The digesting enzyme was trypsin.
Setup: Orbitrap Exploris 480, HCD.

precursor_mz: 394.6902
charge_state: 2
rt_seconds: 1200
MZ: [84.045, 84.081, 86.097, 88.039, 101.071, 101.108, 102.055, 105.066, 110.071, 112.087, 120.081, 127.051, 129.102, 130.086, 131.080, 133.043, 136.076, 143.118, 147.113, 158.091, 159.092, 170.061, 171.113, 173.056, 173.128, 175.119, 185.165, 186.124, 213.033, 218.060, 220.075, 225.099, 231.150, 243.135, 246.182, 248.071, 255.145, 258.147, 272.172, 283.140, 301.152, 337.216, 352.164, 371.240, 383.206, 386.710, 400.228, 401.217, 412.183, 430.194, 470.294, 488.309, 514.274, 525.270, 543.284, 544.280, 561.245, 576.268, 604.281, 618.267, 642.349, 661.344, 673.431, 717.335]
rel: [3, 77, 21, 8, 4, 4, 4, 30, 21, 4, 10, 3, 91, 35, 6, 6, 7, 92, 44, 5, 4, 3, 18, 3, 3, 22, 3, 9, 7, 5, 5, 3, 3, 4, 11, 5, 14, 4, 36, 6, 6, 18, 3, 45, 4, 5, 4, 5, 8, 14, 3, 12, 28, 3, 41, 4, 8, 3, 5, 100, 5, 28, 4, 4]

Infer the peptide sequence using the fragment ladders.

The precursor ion at m/z 394.6902 carries charge 2+, so its neutral mass is 787.366 Da.

Reading from the C-terminal end, the y series starts at water plus a proton (19.018):
y1 175.119: +156.101 = R
y2 272.172: +97.053 = P
y3 401.217: +129.045 = E
y4 561.245: +160.028 = C(+57.02)
y5 618.267: +57.022 = G
y6 717.335: +99.068 = V
Beyond the last y ion, up to the whole peptide (MH+): 71.04 = A

The matching peptide is AVGC(cam)EPR; 787.365 Da is its calculated mass.

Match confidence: 0.99
Peak assignments:
  84.045 imm E-H2O
  102.055 imm E
  112.087 imm R-NH3
  133.043 imm C(cam)
  143.118 a(2)
  158.091 y(1)-NH3
  171.113 b(2)
  175.119 y(1)
  255.145 y(2)-NH3
  272.172 y(2)
  383.206 y(3)-H2O
  401.217 y(3)
  561.245 y(4)
  618.267 y(5)
  717.335 y(6)